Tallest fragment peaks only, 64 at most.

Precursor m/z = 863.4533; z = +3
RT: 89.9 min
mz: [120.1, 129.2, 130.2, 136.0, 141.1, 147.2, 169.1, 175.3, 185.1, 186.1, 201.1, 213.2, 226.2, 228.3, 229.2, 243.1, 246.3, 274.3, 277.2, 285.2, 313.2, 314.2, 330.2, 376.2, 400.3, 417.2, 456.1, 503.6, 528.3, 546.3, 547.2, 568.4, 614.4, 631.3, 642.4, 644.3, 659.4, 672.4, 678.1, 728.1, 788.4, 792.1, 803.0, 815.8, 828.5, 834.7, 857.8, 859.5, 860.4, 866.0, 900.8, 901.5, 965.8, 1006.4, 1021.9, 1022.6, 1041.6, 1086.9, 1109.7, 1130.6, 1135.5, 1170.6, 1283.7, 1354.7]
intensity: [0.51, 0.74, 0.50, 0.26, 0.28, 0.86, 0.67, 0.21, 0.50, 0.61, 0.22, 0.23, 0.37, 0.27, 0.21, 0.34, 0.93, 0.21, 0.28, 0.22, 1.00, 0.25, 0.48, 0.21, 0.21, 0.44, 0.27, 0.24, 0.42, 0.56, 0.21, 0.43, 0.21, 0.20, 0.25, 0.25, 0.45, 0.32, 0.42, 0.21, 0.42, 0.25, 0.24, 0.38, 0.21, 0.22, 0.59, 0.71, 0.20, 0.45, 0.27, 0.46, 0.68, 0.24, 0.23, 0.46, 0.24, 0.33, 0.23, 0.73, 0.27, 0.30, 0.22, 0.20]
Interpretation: (cam)-SGKSELEAFEVALENVRPTVEVK [fair]; alternatively SGK(cam)SELEAFEVALENVRPTVEVK [speculative]
Localization is not certain.
Neutral mass: 2587.338 Da
Identified fragments (best match):
Imm-F 120.1
y1-H2O 129.2
y1 147.2
y2-H2O 228.3
y2 246.3
b3-NH3 313.2
b3 330.2
b4 417.2
b5-H2O or y14³⁺ 528.3
b5 546.3
b5 isotope 547.2
b10²⁺ 568.4
y11²⁺ or b6-NH3 642.4
b12-H2O²⁺ or y17³⁺ 644.3
b6 659.4
y6 672.4
y12²⁺ 678.1
b7 788.4
y14²⁺ 792.1
y22³⁺ 815.8
y7 828.5
precursor-H2O³⁺ 857.8
b8 859.5
b8 isotope 860.4
y15²⁺ 866.0
y16²⁺ 901.5
y17²⁺ 965.8
b9 1006.4
y18²⁺ 1022.6
y9 1041.6
y19²⁺ 1086.9
b10 1135.5
y10 1170.6
y11 1283.7
y12 1354.7

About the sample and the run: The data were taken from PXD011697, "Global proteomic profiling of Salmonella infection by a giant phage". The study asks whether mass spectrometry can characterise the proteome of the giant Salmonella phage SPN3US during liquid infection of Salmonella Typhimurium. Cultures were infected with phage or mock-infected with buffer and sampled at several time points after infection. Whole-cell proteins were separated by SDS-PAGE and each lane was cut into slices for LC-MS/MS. Sample conditions: organism: Salmonella enterica serovar Typhimurium; material: cells; medium: M9CA medium with glucose. Enzyme: trypsin. The instrument in this experiment was Orbitrap Fusion Lumos. MS2 resolution: low (0.5 m/z tolerance).